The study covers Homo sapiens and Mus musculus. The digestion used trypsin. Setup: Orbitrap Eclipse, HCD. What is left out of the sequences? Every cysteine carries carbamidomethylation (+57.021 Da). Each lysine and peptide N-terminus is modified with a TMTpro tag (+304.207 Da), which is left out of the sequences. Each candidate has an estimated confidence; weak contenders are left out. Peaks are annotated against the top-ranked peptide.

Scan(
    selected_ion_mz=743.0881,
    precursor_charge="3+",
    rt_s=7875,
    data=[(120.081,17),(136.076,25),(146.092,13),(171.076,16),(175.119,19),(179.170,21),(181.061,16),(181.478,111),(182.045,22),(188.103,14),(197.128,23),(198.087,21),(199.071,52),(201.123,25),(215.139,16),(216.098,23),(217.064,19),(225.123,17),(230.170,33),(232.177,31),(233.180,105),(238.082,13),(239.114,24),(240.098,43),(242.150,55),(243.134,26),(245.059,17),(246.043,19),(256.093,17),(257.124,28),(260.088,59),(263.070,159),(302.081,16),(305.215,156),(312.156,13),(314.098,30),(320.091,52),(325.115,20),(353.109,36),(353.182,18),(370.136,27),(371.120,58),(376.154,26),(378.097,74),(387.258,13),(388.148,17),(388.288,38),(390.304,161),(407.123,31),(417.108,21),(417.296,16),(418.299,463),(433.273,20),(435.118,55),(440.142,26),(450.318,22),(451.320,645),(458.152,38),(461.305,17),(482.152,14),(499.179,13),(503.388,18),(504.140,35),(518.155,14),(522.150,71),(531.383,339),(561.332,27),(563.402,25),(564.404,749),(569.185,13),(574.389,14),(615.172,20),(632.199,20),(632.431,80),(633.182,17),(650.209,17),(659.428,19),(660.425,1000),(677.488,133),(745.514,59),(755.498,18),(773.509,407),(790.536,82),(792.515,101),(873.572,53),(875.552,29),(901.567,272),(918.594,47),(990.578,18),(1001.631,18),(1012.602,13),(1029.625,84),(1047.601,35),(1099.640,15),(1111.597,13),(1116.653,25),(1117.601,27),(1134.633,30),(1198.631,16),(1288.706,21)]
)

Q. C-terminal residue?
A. Lysine (K).

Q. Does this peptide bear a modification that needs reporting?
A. Yes. To report: oxidation on M10.

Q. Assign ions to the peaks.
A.
451.320: y1 +K
564.404: y2 +L
677.488: y3 +I
792.515: y4 +D
1111.597: y7 +GDM(ox)
1198.631: y8 +S
418.299: b1 +I
531.383: b2 +L
660.425: b3 +E
773.509: b4 +L
901.567: b5 +Q
1029.625: b6 +Q
1116.653: b7 +S
1288.706: b9 +GD
875.552: y5-CH4SO
990.578: y6-CH4SO
1047.601: y7-CH4SO
1134.633: y8-CH4SO
755.498: b4-H2O
1012.602: b6-NH3
1099.640: b7-NH3
390.304: a1
503.388: a2
632.431: a3
745.514: a4
873.572: a5
1001.631: a6
188.103: internal-QS-CO
198.087: internal-QS-H2O
215.139: internal-LE-CO
216.098: internal-QS
225.123: internal-LE-H2O
242.150: internal-LQ
243.134: internal-LE
257.124: internal-QQ
260.088: internal-SGD
263.070: internal-DM(ox)
320.091: internal-GDM(ox)
376.154: internal-M(ox)DI
378.097: internal-DM(ox)D
388.148: internal-QSGD
407.123: internal-SGDM(ox)
435.118: internal-GDM(ox)D
305.215: cleaved tag

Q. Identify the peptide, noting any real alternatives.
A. ILELQQSGDM(ox)DILK
Estimated probability: 99%
Also possible: none close

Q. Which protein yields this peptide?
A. Glutamate receptor ionotropic, delta-2 (Grid2, Q61625, Mus musculus), residues 788 to 801.

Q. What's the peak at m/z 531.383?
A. The m/z 531.383 peak is b2, meaning the first 2 residues (IL), charge 1+.

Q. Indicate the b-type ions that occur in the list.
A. b1, b2, b3, b4, b5, b6, b7 and b9.